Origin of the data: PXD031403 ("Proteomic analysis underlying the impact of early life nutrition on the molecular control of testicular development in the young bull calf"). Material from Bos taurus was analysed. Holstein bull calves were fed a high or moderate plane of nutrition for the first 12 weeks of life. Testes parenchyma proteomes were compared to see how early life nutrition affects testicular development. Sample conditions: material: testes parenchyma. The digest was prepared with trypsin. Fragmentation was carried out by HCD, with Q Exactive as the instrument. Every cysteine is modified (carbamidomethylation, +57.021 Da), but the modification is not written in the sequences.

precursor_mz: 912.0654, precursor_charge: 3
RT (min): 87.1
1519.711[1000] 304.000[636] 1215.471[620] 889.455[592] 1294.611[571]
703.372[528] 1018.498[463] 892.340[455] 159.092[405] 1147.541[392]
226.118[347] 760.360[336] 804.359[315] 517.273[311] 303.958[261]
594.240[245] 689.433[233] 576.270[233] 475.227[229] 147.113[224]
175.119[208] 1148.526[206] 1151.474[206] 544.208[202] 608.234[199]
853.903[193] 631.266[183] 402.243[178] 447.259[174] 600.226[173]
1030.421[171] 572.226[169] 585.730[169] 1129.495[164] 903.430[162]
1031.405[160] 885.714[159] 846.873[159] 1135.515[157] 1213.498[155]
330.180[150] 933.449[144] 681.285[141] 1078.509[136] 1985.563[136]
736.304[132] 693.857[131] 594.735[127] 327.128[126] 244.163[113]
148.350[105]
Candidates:
* ANHGPGM(+15.99)SM(+15.99)NWPQFEEWSVDLNR (99%)
Mods: oxidation on M7 and oxidation on M9; Formula: C118H168N34O38S2; Calculated monoisotopic mass: 2733.1700 Da; Share of listed intensity explained: 50%; Protein match: Protein kinase C and casein kinase substrate in neurons 2 (PACSIN2, Q1RMR9); Residues: 288-310; Organism: Bos taurus; Precursor neutral mass: 2733.174 Da
What each peak is:
- 159.092: imm(W)
- 175.119: y1
- 226.118: PQ internal
- 402.243: y3
- 517.273: y4
- 608.234: b11^2
- 681.285: b7
- 703.372: y6
- 760.360: y12^2
- 889.455: y7
- 1018.498: y8
- 1129.495: y18^2
- 1147.541: y9
- 1151.474: b11-CH4SO
- 1215.471: b11
- 1294.611: y10
- 1519.711: y12